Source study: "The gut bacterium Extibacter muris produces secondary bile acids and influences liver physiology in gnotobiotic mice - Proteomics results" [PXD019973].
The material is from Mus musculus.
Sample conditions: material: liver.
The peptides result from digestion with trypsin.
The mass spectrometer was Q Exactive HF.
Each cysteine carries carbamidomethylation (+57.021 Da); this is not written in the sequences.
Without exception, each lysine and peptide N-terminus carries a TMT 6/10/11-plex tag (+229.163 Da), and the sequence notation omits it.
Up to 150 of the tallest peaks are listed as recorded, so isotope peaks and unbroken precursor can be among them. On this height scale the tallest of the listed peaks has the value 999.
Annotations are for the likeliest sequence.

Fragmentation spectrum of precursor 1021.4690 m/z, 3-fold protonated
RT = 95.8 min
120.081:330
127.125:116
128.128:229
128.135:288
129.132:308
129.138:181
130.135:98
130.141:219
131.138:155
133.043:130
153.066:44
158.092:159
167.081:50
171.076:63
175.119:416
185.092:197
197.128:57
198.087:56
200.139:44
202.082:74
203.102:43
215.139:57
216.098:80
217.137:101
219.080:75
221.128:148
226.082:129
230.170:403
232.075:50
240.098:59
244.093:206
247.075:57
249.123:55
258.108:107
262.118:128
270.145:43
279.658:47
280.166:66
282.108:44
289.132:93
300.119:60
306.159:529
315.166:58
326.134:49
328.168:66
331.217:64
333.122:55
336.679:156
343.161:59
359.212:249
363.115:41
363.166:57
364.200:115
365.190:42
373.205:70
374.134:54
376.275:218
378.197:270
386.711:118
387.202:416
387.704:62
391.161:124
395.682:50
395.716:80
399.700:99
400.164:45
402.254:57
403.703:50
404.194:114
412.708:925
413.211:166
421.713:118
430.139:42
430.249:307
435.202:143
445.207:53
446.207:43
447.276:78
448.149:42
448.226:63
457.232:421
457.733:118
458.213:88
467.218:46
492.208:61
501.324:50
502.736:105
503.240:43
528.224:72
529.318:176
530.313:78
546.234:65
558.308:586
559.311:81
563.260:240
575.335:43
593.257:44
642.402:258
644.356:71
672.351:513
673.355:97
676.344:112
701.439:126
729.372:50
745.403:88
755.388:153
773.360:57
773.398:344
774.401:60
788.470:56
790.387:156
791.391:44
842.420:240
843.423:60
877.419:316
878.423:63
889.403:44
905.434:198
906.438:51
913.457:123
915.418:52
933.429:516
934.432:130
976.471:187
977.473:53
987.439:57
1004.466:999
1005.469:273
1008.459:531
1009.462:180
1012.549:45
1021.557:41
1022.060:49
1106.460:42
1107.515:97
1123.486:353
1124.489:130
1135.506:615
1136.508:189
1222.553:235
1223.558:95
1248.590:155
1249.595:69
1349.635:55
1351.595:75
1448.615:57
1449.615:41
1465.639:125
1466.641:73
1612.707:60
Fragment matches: 175.119 y1 +R, 306.159 y2 +M, 435.202 y3 +E, 563.260 y4 +Q, 676.344 y5 +I, 790.387 y6 +N, 877.419 y7 +S, 1008.459 y8 +M, 1123.486 y9 +D, 1222.553 y10 +V, 1351.595 y11 +E, 1465.639 y12 +N, 1612.707 y13 +F, 359.212 b1 +E, 430.249 b2 +A, 558.308 b3 +Q, 672.351 b4 +N, 773.398 b5 +T, 933.429 b6 +C, 1004.466 b7 +A, 1135.506 b8 +M, 1248.590 b9 +L, 1349.635 b10 +T, 158.092 y1-NH3, 289.132 y2-NH3, 546.234 y4-NH3, 773.360 y6-NH3, 1106.460 y9-NH3, 1448.615 y12-NH3, 755.388 b5-H2O, 915.418 b6-H2O, 987.439 b7-NH3, 331.217 a1, 402.254 a2, 530.313 a3, 644.356 a4, 745.403 a5, 905.434 a6, 976.471 a7, 1107.515 a8, 185.092 internal TT-H2O, 197.128 internal LT-H2O, 198.087 internal NT-H2O, 202.082 internal SN, 203.102 internal TT, 215.139 internal LT, 216.098 internal NT, 219.080 internal MS, 221.128 internal TF-CO, 226.082 internal NE-H2O, 232.075 internal CA, 240.098 internal QE-H2O, 244.093 internal NE, 247.075 internal DM, 249.123 internal TF, 258.108 internal QE, 262.118 internal FN, 315.166 internal SNI, 333.122 internal TCA, 343.161 internal NEV, 363.115 internal CAM, 363.166 internal TFN, 391.161 internal FNE, 446.207 internal MSNI, 448.149 internal DMSN, 492.208 internal TFNE, 120.081 F immonium, 133.043 C(cam) immonium, 230.170 whole tag, 127.125 reporter, 128.128 reporter, 128.135 reporter, 129.132 reporter, 129.138 reporter, 130.135 reporter, 130.141 reporter, 131.138 reporter, 559.311 b3 isotope, 673.355 b4 isotope, 774.401 b5 isotope, 791.391 y6 isotope, 878.423 y7 isotope, 906.438 a6 isotope, 934.432 b6 isotope, 977.473 a7 isotope, 1005.469 b7 isotope, 1009.462 y8 isotope, 1124.489 y9 isotope, 1136.508 b8 isotope, 1223.558 y10 isotope, 1249.595 b9 isotope, 1449.615 y12-NH3 isotope, 1466.641 y12 isotope
Proposed sequence: EAQNTCAMLTTFNEVDMSNIQEMR
Est. probability: 0.99
Modified residues: only the fixed ones
Molecular formula: C122[13C]4H205N34[15N]O45S4
Calculated mass: 3061.3816 Da
Precursor error: +1.2 ppm
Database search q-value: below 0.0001
Taxon: Mus musculus
Residues whose order the peaks leave open: none